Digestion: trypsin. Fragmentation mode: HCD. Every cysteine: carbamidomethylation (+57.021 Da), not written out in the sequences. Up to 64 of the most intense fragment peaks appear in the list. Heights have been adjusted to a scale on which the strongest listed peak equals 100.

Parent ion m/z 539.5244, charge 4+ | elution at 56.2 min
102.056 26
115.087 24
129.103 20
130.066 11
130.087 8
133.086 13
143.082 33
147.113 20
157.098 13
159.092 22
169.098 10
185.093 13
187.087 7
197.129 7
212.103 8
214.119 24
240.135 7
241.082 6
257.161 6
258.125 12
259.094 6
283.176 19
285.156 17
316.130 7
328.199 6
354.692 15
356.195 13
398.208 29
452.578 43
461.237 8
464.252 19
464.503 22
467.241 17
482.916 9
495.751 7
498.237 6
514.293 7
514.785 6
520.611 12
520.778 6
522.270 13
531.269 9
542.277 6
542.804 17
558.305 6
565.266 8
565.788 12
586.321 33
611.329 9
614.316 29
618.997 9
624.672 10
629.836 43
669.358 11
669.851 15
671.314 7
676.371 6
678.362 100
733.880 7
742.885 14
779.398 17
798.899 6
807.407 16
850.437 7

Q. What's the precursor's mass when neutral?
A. The calculation (m/z − 1.00728) × 4 returns 2154.068 Da.

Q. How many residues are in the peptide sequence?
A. A total of 22 residues.

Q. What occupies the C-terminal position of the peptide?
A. Lysine, i.e. K.

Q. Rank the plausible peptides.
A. AAAAAWEEPSSGNGTARAGPRK, probability 99%

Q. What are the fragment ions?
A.
y1: 147.113
y10++: 514.293
y11++: 542.804
y12++: 586.321
y13++: 629.836
y14++: 678.362
y14+++: 452.578
y15++: 742.885
y16++: 807.407
b2: 143.082
b3: 214.119
b4: 285.156
b5: 356.195
b6: 542.277
b7: 671.314
y1-H2O: 129.103
y1-NH3: 130.087
y14-H2O++: 669.358
y14-NH3++: 669.851
y15-H2O++: 733.880
y16-NH3++: 798.899
a2: 115.087
a4: 257.161
a5: 328.199
PS-CO internal: 157.098
PS internal: 185.093
EE-H2O internal: 241.082
AW internal: 258.125
EE internal: 259.094
WE internal: 316.130
E immonium: 102.056
W immonium: 159.092

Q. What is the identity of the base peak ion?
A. The peak at m/z 678.362 belongs to y14++, i.e. the last 14 residues (PSSGNGTARAGPRK), charge 2+.